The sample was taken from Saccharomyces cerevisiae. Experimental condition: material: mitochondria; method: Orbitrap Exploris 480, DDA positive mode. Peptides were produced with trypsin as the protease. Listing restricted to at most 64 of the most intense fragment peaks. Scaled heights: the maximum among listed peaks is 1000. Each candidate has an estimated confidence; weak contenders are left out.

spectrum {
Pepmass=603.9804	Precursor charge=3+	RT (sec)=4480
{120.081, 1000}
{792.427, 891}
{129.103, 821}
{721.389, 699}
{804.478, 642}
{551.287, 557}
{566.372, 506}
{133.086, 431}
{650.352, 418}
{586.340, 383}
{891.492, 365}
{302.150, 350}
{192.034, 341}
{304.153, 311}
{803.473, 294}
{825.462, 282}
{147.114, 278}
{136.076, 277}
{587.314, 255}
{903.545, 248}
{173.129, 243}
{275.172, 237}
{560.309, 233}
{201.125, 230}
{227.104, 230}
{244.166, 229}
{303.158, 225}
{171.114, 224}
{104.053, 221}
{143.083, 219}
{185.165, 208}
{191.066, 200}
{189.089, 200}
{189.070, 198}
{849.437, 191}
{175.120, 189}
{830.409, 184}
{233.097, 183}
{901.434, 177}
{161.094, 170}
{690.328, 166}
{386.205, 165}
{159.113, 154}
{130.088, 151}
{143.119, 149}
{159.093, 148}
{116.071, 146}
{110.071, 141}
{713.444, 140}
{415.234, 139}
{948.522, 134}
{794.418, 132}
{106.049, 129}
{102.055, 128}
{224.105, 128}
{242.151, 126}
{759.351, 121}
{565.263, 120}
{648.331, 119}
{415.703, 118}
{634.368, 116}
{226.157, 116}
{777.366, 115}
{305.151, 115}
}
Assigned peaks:
- 147.114: y1 +K
- 275.172: y2 +Q
- 551.287: y4 +FE
- 650.352: y5 +V
- 721.389: y6 +A
- 792.427: y7 +A
- 891.492: y8 +V
- 189.089: b2 +ST
- 690.328: b7
- 129.103: y1-H2O
- 130.088: y1-NH3
- 386.205: y3-H2O
- 587.314: y12-H2O 2+
- 901.434: b10-H2O
- 161.094: a2
- 242.151: int. VAA
- 102.055: immonium E
- 120.081: immonium F
Call: STTETVAASAVAAVFEQK (confident, 98%)
Mods: none | Molecular formula: C78H128N20O29 | Explained intensity: 41% | Protein match: Pyruvate kinase 1 (CDC19, P00549) | Cleavage: one end was not made by the enzyme | Order not shown by the fragments: S1-T2, T3-A7, A8-A10, F15-E16